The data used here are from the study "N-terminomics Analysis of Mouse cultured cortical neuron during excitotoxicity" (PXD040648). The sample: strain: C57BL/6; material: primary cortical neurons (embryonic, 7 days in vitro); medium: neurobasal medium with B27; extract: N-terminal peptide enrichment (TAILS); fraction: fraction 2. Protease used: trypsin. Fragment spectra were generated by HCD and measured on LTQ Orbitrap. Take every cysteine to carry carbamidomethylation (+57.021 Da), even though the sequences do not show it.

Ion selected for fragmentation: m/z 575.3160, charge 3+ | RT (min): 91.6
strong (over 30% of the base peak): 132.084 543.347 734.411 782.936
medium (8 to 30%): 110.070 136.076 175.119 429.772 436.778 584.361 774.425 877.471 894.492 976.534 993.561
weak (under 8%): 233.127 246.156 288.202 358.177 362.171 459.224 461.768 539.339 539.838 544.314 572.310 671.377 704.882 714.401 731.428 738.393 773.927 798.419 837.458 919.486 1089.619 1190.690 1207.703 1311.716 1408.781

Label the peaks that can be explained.
175.119  y1
584.361  y5
731.428  y6
894.492  y7
993.561  y8
1207.703  y10
734.411  y12^2+
782.936  y13^2+
714.401  y6-NH3
877.471  y7-NH3
976.534  y8-NH3
1089.619  y9-NH3
773.927  y13-H2O^2+
774.425  y13-NH3^2+
738.393  b12-NH3^2+
132.084  a1
358.177  int PPY
362.171  int PYT
459.224  int PPYT
572.310  int PPYTI
671.377  int PPYTIV
136.076  Y immonium

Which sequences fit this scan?
[Dimethyl]-MPPYTIVYFPVRGR
Confidence: highly likely

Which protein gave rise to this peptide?
Glutathione S-transferase P 1 (Gstp1, P19157), residues 1 to 14.

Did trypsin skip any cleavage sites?
1, located after R12.